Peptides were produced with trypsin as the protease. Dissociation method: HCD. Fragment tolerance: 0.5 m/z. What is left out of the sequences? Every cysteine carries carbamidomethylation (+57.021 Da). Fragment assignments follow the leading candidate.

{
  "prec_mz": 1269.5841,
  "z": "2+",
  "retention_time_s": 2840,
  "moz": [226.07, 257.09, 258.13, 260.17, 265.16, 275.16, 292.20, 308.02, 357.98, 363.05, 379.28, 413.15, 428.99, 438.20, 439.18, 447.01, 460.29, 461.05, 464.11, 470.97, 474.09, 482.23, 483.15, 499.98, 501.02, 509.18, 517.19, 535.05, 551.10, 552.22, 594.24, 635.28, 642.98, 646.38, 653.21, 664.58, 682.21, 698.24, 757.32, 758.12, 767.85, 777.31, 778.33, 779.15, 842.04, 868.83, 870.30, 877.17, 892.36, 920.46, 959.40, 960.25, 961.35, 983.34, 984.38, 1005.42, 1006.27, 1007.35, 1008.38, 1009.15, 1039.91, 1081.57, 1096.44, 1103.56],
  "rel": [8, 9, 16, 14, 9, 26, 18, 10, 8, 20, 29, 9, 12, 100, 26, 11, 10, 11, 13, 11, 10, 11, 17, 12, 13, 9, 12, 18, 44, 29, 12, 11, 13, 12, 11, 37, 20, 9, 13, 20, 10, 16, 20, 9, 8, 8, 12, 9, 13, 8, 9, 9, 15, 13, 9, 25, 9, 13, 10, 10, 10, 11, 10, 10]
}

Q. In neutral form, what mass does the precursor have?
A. It is 2537.154 Da, since (m/z − 1.00728) × 2 gives that value.

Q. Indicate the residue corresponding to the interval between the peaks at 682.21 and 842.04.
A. That is a gap of 159.83, so it matches cysteine (C) with carbamidomethylation (residue mass 160.03).

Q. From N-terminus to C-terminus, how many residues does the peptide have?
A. Its length is 22 residues.

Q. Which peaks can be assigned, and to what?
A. 257.09 is y2-H2O, 275.16 is y2, 363.05 is b3, 438.20 is y3, 439.18 is y3 M+1, 447.01 is b4-NH3, 464.11 is b4, 517.19 is b5-H2O, 535.05 is b5, 551.10 is y4, 646.38 is y5-H2O, 664.58 is y5, 682.21 is b6, 777.31 is y6, 842.04 is b7, 892.36 is y7, 1005.42 is b8, 1006.27 is b8 M+1, 1007.35 is y8, 1008.38 is y8 M+1

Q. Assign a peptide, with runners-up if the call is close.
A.
  AQYTAM[+15.9949]CYPDGGTVDDLLIYQK (prob. 99%)

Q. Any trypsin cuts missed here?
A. Missed sites: 0.

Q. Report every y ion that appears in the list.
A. y2, y3, y4, y5, y6, y7 and y8.

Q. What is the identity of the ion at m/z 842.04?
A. The signal at m/z 842.04 is annotated b7: the first 7 residues (AQYTAMC), charge 1+.

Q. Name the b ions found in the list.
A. b3, b4, b5, b6, b7 and b8.